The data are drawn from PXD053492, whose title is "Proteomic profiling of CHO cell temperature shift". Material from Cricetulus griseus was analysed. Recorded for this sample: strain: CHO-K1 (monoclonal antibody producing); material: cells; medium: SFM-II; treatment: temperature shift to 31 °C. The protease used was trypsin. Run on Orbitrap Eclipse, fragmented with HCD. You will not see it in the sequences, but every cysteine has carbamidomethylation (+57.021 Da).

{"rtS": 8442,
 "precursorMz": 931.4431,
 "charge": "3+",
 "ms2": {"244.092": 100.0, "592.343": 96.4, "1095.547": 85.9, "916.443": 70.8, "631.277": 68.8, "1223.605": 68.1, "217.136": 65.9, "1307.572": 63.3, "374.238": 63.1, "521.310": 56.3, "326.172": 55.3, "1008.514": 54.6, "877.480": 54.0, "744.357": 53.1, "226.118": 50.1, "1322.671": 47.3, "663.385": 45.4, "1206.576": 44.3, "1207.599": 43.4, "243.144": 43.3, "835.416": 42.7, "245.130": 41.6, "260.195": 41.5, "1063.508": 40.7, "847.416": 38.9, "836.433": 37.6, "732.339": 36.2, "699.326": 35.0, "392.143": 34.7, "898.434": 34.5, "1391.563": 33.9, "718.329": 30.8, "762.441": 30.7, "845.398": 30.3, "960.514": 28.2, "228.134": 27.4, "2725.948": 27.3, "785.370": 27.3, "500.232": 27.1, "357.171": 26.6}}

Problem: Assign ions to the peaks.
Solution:
- y2 +KI, 260.195
- y3 +N, 374.238
- y4 +F, 521.310
- y5 +A, 592.343
- y6 +A, 663.385
- y7 +V, 762.441
- y8 +D, 877.480
- y9 +M, 1008.514
- y10 +S, 1095.547
- y11 +Q, 1223.605
- y12 +V, 1322.671
- b2 +ML, 245.130
- b5 +EEQ, 631.277
- b6 +I, 744.357
- b7 +T, 845.398
- b8 +A, 916.443
- b9 +F, 1063.508
- b11 +ED, 1307.572
- y11-NH3, 1206.576
- b8-H2O, 898.434
- a2, 217.136
- internal VQ, 228.134
- internal NK, 243.144
- internal FED, 392.143
- internal LEEQ, 500.232

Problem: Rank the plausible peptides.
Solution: MLEEQITAFEDYVQSMDVAAFNKI (high)

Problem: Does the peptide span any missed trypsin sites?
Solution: The peptide has 1, after K23.